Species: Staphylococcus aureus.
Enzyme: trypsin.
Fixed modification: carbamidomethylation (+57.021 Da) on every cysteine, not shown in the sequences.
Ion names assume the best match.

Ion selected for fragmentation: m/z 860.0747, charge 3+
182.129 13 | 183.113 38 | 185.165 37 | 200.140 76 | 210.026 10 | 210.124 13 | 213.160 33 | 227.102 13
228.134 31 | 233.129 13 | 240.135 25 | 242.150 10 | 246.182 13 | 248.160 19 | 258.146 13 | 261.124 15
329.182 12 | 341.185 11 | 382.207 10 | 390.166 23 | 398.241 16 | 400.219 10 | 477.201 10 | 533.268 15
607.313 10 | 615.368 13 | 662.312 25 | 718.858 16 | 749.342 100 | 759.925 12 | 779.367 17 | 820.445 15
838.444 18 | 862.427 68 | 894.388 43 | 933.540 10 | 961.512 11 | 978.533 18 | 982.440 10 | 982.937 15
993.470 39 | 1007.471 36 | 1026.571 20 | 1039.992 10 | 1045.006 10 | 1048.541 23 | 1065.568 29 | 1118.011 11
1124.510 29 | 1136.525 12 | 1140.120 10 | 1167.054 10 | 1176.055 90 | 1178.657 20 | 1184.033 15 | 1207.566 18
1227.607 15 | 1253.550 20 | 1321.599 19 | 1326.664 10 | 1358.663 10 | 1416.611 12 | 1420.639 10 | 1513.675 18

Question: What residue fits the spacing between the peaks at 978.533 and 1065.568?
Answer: The difference is 87.035, which corresponds to serine (S), residue mass 87.032.

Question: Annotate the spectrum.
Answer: 533.27 [y4], 662.31 [y5], 749.34 [y6], 862.43 [y7], 993.47 [y8], 1124.51 [y9], 1253.55 [y10], 1416.61 [y11], 1513.68 [y12], 1176.06 [y20++], 228.13 [b2], 978.53 [b9], 1065.57 [b10], 1167.05 [y20-H2O++], 210.12 [b2-H2O], 961.51 [b9-NH3], 1048.54 [b10-NH3], 718.86 [b13-H2O++], 200.14 [a2], 227.10 [int(EP)], 233.13 [int(PY-CO)], 240.14 [int(GIS-H2O)], 258.15 [int(GIS)], 261.12 [int(PY)], 390.17 [int(PYE)], 477.20 [int(SPYE)]

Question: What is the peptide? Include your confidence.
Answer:
1. QVPTREPGISPYEMMLSETQER: 90%

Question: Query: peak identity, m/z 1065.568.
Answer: m/z 1065.568 is assigned as b10, that is, the first 10 residues (QVPTREPGIS), charge 1+.